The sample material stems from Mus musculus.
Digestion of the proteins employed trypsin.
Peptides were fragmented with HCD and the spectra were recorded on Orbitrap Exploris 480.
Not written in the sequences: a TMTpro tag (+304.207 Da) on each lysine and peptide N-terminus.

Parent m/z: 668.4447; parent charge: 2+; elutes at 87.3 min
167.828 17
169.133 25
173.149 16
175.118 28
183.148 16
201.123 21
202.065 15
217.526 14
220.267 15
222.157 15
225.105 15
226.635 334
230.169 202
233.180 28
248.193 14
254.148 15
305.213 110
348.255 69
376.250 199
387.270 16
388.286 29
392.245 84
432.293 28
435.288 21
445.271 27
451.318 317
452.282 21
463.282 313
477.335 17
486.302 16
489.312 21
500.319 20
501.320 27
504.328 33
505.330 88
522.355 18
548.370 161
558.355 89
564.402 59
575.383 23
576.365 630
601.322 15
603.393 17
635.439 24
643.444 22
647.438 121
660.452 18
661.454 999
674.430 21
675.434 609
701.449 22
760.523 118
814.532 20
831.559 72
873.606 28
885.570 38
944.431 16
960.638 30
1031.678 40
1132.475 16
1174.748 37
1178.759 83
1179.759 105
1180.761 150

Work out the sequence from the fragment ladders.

The precursor ion (m/z 668.4447, charge 2+) has a neutral mass of 1334.875 Da.

Reading the y ions from the C-terminus, with water plus a proton (19.018) as the start:
y1 451.318: +432.300 = K(+304.21)
y2 564.402: +113.084 = L/I
y3 661.454: +97.052 = P
y4 760.523: +99.069 = V
y5 873.606: +113.083 = L/I
y6 960.638: +87.032 = S
How far from the last y ion to MH+? 375.24 = A with the terminal +304.21

b ladder as read from the N-terminus, with a proton (1.007) as the base:
b1 376.250: +375.243 = A with the terminal +304.21
b2 463.282: +87.032 = S
b3 576.365: +113.083 = L/I
b4 675.434: +99.069 = V
b6 885.570: +210.136 = a gap consistent with L/I + P
Beyond the last b ion, up to the whole peptide (MH+, less water): 432.30 = K(+304.21)

The match is ASLVPLK (calculated mass 1334.878 Da). Caveat: nothing in these steps tells L from I.

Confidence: almost certain, 98%
Matched peaks:
- y1, 451.318
- y2, 564.402
- y3, 661.454
- y4, 760.523
- y5, 873.606
- y6, 960.638
- b1, 376.250
- b2, 463.282
- b3, 576.365
- b4, 675.434
- b6, 885.570
- y3-H2O, 643.444
- b2-H2O, 445.271
- b3-H2O, 558.355
- a1, 348.255
- a2, 435.288
- a3, 548.370
- a4, 647.438
- internal SL, 201.123
- whole tag, 305.213